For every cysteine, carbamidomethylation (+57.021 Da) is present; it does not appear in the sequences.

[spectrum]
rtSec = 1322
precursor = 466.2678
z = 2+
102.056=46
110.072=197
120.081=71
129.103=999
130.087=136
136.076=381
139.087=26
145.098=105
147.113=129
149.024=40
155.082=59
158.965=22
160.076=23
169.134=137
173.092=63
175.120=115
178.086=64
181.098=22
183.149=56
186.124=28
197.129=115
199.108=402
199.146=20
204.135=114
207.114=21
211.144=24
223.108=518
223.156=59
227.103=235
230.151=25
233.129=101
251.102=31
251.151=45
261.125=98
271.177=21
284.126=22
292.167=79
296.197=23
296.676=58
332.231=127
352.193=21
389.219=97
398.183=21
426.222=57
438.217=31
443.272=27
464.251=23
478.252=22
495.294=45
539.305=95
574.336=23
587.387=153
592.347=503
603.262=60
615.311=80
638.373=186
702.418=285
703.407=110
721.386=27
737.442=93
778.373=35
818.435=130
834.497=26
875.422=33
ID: LPEPYKGK [confident]
Modifications: none
Molecular formula: C44H70N10O12
Calculated mass: 930.5175 Da
Error: +3.8 ppm
Explained intensity: 43%
Measured neutral mass: 930.521 Da
Order taken from the database: none
Peak assignments: 147.11 y(1) | 204.14 y(2) | 332.23 y(3) | 495.29 y(4) | 592.35 y(5) | 296.68 y(5)^2 | 721.39 y(6) | 818.44 y(7) | 211.14 b(2) | 129.10 y(1)-H2O | 130.09 y(1)-NH3 | 186.12 y(2)-H2O | 352.19 y(6)-H2O^2 | 183.15 a(2) | 389.22 internal-PYK | 615.31 internal-PEPYK | 102.06 immonium E | 136.08 immonium Y

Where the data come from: The digest was prepared with trypsin. Analysis was carried out on Q Exactive.